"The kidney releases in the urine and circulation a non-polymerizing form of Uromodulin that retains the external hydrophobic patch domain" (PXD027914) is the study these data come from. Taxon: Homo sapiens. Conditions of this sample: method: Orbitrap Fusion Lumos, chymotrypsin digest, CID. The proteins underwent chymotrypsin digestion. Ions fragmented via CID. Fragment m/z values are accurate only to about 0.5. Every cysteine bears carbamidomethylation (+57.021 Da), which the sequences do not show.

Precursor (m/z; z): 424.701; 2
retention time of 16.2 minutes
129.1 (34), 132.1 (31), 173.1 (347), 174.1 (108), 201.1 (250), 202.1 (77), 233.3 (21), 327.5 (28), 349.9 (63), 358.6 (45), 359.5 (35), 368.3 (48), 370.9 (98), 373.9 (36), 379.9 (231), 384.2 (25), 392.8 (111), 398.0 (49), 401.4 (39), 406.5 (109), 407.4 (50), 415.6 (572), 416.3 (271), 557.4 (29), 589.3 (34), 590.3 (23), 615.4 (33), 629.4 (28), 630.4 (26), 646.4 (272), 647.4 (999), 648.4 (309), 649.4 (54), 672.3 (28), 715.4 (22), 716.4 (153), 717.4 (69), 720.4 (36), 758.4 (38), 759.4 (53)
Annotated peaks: -
Best match: not identified